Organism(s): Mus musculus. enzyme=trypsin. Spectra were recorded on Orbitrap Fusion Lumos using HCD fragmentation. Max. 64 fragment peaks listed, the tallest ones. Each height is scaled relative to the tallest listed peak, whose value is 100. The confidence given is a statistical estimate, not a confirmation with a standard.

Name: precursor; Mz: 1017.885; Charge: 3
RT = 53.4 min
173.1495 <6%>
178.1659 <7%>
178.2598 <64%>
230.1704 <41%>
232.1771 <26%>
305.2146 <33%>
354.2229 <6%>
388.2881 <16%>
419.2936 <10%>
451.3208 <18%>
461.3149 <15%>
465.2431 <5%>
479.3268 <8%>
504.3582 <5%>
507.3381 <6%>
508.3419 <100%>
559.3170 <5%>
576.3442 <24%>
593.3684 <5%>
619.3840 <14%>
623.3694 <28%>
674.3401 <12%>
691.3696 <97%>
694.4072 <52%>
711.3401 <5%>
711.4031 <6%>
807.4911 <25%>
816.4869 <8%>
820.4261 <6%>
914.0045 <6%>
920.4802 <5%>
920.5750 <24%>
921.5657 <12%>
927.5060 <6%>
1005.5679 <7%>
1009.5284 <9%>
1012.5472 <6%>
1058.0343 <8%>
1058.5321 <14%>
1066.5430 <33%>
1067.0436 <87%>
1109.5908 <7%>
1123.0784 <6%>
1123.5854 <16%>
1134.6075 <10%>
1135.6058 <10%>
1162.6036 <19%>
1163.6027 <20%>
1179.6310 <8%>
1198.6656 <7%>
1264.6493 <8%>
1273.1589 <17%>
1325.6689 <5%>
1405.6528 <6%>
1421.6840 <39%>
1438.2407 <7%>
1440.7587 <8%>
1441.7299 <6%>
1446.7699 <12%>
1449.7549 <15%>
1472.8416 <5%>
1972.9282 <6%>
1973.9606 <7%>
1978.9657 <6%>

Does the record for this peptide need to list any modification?
Yes, list a TMTpro tag on the N-terminus, a TMTpro tag on K11 and a TMTpro tag on K19.

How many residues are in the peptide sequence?
19 residues in total.

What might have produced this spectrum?
[+304.2071]-RDDQTLESGDK[+304.2071]YDIIADGK[+304.2071]
Conf.: 0.99

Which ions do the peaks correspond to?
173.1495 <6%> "n/a"
178.1659 <7%> "n/a"
178.2598 <64%> "n/a"
230.1704 <41%> "n/a"
232.1771 <26%> "n/a"
305.2146 <33%> "tag ion"
354.2229 <6%> "n/a"
388.2881 <16%> "n/a"
419.2936 <10%> "n/a"
451.3208 <18%> "y1"
461.3149 <15%> "b1"
465.2431 <5%> "n/a"
479.3268 <8%> "n/a"
504.3582 <5%> "n/a"
507.3381 <6%> "n/a"
508.3419 <100%> "y2"
559.3170 <5%> "b2-NH3"
576.3442 <24%> "b2"
593.3684 <5%> "n/a"
619.3840 <14%> "n/a"
623.3694 <28%> "y3"
674.3401 <12%> "b3-NH3"
691.3696 <97%> "b3"
694.4072 <52%> "y4"
711.3401 <5%> "b10²⁺"
711.4031 <6%> "int DK[+304.2071]Y"
807.4911 <25%> "y5"
816.4869 <8%> "n/a"
820.4261 <6%> "n/a"
914.0045 <6%> "n/a"
920.4802 <5%> "b5"
920.5750 <24%> "y6"
921.5657 <12%> "n/a"
927.5060 <6%> "b11²⁺"
1005.5679 <7%> "n/a"
1009.5284 <9%> "n/a"
1012.5472 <6%> "n/a"
1058.0343 <8%> "b13-NH3²⁺"
1058.5321 <14%> "b13-NH3²⁺ 13C"
1066.5430 <33%> "b13²⁺"
1067.0436 <87%> "n/a"
1109.5908 <7%> "n/a"
1123.0784 <6%> "b14²⁺"
1123.5854 <16%> "n/a"
1134.6075 <10%> "a7"
1135.6058 <10%> "a7 13C"
1162.6036 <19%> "b7"
1163.6027 <20%> "b7 13C"
1179.6310 <8%> "b15²⁺"
1198.6656 <7%> "y8"
1264.6493 <8%> "n/a"
1273.1589 <17%> "n/a"
1325.6689 <5%> "n/a"
1405.6528 <6%> "n/a"
1421.6840 <39%> "b10"
1438.2407 <7%> "n/a"
1440.7587 <8%> "n/a"
1441.7299 <6%> "n/a"
1446.7699 <12%> "n/a"
1449.7549 <15%> "n/a"
1472.8416 <5%> "n/a"
1972.9282 <6%> "n/a"
1973.9606 <7%> "n/a"
1978.9657 <6%> "n/a"

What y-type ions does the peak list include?
y1, y2, y3, y4, y5, y6 and y8.

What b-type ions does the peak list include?
b1, b2, b3, b5, b7, b10, b11, b13, b14 and b15.

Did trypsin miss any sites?
2 missed: after R1 and K11.

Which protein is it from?
Titin (Ttn, A2ASS6), residues 14375 to 14393.